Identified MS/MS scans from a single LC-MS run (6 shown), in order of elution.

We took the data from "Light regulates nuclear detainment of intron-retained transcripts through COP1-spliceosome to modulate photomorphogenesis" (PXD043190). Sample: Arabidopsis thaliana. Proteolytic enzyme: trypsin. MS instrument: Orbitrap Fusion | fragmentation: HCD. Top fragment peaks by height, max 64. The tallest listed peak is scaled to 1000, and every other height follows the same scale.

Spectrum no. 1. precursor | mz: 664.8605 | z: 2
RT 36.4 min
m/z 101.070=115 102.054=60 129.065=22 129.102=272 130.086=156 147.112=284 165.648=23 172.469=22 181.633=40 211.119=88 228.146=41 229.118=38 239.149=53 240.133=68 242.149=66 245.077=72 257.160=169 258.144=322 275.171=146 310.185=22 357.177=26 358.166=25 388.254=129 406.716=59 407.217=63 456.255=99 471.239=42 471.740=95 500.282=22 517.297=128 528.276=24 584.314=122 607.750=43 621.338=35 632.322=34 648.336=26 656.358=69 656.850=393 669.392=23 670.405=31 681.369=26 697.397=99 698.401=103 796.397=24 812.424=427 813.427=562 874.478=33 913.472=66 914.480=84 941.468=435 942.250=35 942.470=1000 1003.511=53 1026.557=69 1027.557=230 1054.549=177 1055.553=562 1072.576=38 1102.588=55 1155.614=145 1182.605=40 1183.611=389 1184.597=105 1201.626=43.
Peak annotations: 147.112: y1 +K, 275.171: y2 +Q, 388.254: y3 +L, 517.297: y4 +E, 632.322: y5 +D, 228.146: b2 +AR, 456.255: b4 +VE, 584.314: b5 +Q, 697.397: b6 +L, 812.424: b7 +D, 406.716: b7++, 941.468: b8 +E, 471.239: b8++, 1054.549: b9 +L, 1182.605: b10 +Q, 129.102: y1-H2O, 130.086: y1-NH3, 257.160: y2-H2O, 258.144: y2-NH3, 211.119: b2-NH3, 310.185: b3-NH3, 913.472: a8, 1026.557: a9, 357.177: internal-VEQ, 101.070: Imm-Q, 102.054: Imm-E
ID: ARVEQLDELQK
Est. probability: 99%

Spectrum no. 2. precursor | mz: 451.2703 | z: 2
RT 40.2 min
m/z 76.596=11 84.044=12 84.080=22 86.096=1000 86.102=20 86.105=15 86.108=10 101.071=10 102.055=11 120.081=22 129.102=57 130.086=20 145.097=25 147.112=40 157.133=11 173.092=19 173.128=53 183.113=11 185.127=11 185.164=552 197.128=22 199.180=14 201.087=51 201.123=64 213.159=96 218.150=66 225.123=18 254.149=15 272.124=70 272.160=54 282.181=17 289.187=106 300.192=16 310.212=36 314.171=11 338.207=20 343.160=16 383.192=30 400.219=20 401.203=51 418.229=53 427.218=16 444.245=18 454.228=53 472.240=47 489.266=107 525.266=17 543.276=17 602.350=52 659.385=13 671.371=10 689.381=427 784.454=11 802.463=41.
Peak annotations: 147.112: y1 +K, 218.150: y2 +A, 289.187: y3 +A, 418.229: y4 +E, 489.266: y5 +A, 602.350: y6 +L, 689.381: y7 +S, 802.463: y8 +I, 213.159: b2 +VI, 300.192: b3 +S, 129.102: y1-H2O, 130.086: y1-NH3, 201.123: y2-NH3, 272.160: y3-NH3, 400.219: y4-H2O, 401.203: y4-NH3, 472.240: y5-NH3, 671.371: y7-H2O, 784.454: y8-H2O, 282.181: b3-H2O, 185.164: a2, 157.133: internal-LA-CO, 173.092: internal-AE-CO, 185.127: internal-LA, 201.087: internal-AE, 272.124: internal-AEA, 314.171: internal-LAE, 343.160: internal-AEAA, 84.044: Imm-E-H2O, 84.080: Imm-K-NH3, 86.096: Imm-L/I, 102.055: Imm-E
ID: VISLAEAAK
Est. probability: 99%

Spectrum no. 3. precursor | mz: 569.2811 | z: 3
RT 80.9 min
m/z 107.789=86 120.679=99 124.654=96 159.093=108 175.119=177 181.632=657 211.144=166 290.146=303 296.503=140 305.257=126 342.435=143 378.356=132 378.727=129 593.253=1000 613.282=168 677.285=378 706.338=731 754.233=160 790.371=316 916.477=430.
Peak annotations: 175.119: y1 +R, 290.146: y2 +D, 593.253: y5 +STD, 706.338: y6 +I, 916.477: y8 +PI, 677.285: b6, 790.371: b7 +L, 613.282: b6-CH4SO, 211.144: internal-LP
ID: LAETM[+15.9949]DLPIISTDDR
Est. probability: 90%

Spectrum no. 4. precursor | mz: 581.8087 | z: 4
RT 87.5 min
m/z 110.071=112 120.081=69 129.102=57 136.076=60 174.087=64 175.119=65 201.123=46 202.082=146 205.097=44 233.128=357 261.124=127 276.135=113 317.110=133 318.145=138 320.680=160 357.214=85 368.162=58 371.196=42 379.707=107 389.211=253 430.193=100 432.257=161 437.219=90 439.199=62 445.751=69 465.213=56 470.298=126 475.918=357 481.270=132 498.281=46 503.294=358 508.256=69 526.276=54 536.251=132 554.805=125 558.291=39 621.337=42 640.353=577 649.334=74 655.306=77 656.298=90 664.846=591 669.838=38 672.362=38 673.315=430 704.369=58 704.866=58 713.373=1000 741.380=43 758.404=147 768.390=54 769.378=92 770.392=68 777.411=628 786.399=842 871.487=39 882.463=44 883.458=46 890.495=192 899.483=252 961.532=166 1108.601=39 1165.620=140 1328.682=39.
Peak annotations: 175.119: y1 +R, 432.257: y4 +GLS, 503.294: y5 +A, 640.353: y6 +H, 320.680: y6++, 777.411: y7 +H, 389.211: y7++, 890.495: y8 +I, 445.751: y8++, 961.532: y9 +A, 481.270: y9++, 1108.601: y10 +F, 554.805: y10++, 1165.620: y11 +G, 1328.682: y12 +Y, 664.846: y12++, 713.373: y13++ +P, 475.918: y13+++, 202.082: b2 +NS, 317.110: b3 +D, 430.193: b4 +L, 558.291: b5 +K, 673.315: b6 +D, 786.399: b7 +I, 899.483: b8 +L, 704.369: y13-H2O++, 704.866: y13-NH3++, 655.306: b6-H2O, 768.390: b7-H2O, 769.378: b7-NH3, 882.463: b8-NH3, 174.087: a2, 758.404: a7, 871.487: a8, 201.123: internal-LS, 205.097: internal-GF, 233.128: internal-PY-CO, 261.124: internal-PY, 276.135: internal-GFA, 318.145: internal-PYG, 357.214: internal-DLK, 368.162: internal-YGF, 439.199: internal-YGFA, 465.213: internal-PYGF, 470.298: internal-LKDI, 536.251: internal-PYGFA, 649.334: internal-PYGFAI, 110.071: Imm-H, 120.081: Imm-F, 136.076: Imm-Y
ID: NSDLKDILPYGFAIHHAGLSR
Est. probability: 99%

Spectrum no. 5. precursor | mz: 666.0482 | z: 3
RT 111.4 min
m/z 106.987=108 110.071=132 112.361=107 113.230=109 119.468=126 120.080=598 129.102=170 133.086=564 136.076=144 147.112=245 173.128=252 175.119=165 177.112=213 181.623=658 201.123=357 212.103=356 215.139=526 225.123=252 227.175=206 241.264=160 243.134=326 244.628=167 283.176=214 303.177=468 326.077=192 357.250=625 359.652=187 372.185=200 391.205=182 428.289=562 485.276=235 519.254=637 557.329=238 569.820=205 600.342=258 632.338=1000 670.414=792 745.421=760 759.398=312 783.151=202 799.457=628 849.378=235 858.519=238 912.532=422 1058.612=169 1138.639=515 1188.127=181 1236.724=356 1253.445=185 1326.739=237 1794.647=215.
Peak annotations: 175.119: y1 +R, 303.177: y3 +GA, 519.254: y5 +TD, 632.338: y6 +L, 745.421: y7 +L, 1326.739: y12, 201.123: b2 +SL, 557.329: b5 +VEK, 670.414: b6 +L, 1138.639: b10, 569.820: b10++, 485.276: y9-H2O++, 173.128: a2
ID: SLVEKLPELEILLTDGAR
Est. probability: 98%

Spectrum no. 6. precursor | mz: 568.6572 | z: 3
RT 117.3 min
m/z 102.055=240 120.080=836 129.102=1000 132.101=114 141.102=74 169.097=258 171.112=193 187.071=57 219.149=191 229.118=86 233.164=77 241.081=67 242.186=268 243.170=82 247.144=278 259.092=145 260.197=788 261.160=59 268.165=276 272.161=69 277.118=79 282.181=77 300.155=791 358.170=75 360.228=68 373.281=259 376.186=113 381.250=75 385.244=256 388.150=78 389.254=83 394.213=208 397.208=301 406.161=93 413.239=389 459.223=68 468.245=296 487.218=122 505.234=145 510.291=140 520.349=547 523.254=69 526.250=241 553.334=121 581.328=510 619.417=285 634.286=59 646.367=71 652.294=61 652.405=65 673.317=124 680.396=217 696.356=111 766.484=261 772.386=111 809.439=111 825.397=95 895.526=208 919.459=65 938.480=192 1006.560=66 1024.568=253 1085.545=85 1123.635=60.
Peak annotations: 132.101: y1 +L, 260.197: y2 +K, 373.281: y3 +L, 520.349: y4 +F, 619.417: y5 +V, 766.484: y6 +F, 895.526: y7 +E, 1024.568: y8 +E, 1123.635: y9 +V, 646.367: y11++ +PA, 171.112: b2 +IG, 300.155: b3 +E, 413.239: b4 +I, 510.291: b5 +P, 581.328: b6 +A, 680.396: b7 +V, 809.439: b8 +E, 938.480: b9 +E, 1085.545: b10 +F, 242.186: y2-H2O, 243.170: y2-NH3, 1006.560: y8-H2O, 272.161: a3, 385.244: a4, 553.334: a6, 652.405: a7, 141.102: internal-PA-CO, 169.097: internal-PA, 187.071: internal-GE, 219.149: internal-FV-CO, 229.118: internal-VE, 233.164: internal-FL-CO, 241.081: internal-EE-H2O, 247.144: internal-FV, 259.092: internal-EE, 261.160: internal-FL, 268.165: internal-PAV, 277.118: internal-EF, 282.181: internal-IPA, 360.228: internal-VFL, 376.186: internal-EFV, 381.250: internal-IPAV, 388.150: internal-EEF-H2O, 389.254: internal-FLK, 394.213: internal-FVF, 397.208: internal-GEIP, 406.161: internal-EEF, 523.254: internal-EFVF, 526.250: internal-PAVEE, 673.317: internal-PAVEEF, 102.055: Imm-E, 120.080: Imm-F
ID: IGEIPAVEEFVFLKL
Est. probability: 99%